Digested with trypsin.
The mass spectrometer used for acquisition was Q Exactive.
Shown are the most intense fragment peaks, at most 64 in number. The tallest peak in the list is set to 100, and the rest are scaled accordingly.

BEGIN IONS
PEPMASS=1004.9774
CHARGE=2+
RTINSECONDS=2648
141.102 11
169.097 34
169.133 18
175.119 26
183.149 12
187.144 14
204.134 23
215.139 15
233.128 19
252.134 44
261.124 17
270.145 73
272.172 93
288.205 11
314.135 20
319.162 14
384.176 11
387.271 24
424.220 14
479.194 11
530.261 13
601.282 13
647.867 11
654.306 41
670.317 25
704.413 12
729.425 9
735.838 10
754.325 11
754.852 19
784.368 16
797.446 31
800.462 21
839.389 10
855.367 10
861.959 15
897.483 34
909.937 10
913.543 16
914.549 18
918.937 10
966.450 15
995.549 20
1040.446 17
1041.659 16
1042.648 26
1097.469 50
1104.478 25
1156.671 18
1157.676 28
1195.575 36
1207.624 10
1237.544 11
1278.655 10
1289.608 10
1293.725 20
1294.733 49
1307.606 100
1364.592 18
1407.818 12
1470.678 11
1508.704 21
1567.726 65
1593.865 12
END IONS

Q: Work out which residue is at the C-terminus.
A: K (lysine).

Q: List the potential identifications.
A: TAPATPYPIGGGATFQC[Carbamidomethyl]N[Deamidated]GK
Probability: 0.99

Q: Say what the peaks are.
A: 204.134 = y(2), 319.162 = y(3), 479.194 = y(4), 754.325 = y(6), 855.367 = y(7), 1040.446 = y(10), 1097.469 = y(11), 1307.606 = y(13), 654.306 = y(13)^2, 1470.678 = y(14), 735.838 = y(14)^2, 1567.726 = y(15), 784.368 = y(15)^2, 918.937 = y(18)^2, 270.145 = b(3), 1289.608 = y(13)-H2O, 909.937 = y(18)-H2O^2, 252.134 = b(3)-H2O, 424.220 = b(5)-H2O, 530.261 = PATPY internal

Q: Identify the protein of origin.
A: Amino acid ABC transporter (FRAAL3532, Q0RJY5), residues 374 to 393.